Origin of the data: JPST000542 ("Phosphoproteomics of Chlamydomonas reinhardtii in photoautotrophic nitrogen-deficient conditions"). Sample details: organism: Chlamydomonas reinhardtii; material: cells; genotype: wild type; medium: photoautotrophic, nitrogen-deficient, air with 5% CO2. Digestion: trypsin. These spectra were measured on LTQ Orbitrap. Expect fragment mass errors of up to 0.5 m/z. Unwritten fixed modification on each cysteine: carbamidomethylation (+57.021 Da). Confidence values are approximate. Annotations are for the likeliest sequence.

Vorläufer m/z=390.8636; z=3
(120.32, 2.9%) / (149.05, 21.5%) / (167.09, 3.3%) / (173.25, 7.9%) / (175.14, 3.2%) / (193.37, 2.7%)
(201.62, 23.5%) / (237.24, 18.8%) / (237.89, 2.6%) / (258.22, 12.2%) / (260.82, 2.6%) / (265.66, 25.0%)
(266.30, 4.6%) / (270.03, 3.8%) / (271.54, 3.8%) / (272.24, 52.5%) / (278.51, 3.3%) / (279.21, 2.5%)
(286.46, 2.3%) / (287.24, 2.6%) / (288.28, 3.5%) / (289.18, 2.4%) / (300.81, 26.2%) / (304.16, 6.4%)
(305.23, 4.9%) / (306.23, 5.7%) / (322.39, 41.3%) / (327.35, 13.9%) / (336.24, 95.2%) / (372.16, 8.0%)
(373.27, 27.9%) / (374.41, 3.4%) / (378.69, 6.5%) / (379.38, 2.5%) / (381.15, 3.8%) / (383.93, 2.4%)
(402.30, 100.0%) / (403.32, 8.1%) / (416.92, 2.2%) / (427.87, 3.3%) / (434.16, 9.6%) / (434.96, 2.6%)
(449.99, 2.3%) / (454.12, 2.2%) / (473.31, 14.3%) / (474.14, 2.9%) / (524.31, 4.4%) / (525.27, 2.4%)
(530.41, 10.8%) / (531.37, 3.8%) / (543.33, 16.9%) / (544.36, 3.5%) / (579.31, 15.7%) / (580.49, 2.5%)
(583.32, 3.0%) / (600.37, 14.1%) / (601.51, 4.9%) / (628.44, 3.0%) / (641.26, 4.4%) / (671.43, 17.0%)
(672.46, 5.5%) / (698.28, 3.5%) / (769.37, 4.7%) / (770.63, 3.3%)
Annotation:
y(1) +R	175.14
y(3) +LN	402.30
y(3) 2+	201.62
y(4) +A	473.31
y(4) 2+	237.24
y(5) +G	530.41
y(5) 2+	265.66
y(8) 2+ +AS(ph)V	434.16
b(2) +FR	304.16
b(5) +AS(ph)V	641.26
b(5)-H3PO4	543.33
b(6)-H3PO4	600.37
b(6)-H3PO4 2+	300.81
b(7)-H3PO4	671.43
b(7)-H3PO4 2+	336.24
b(9)-H3PO4 2+	449.99
y(3) 13C	403.32
y(4) 13C	474.14
y(5) 13C	531.37
b(5)-H3PO4 13C	544.36
b(6)-H3PO4 13C	601.51
b(7)-H3PO4 13C	672.46
Best candidate: FRAS(ph)VGALNR (confidence 0.99)
Chemical formula: C47H80N17O16P
Mass error: -1.4 ppm
Cleavages seen: 5 of 9
Neutral mass: 1169.569 Da
Residues the ladder does not order: F1-R2, A3-V5, L8-N9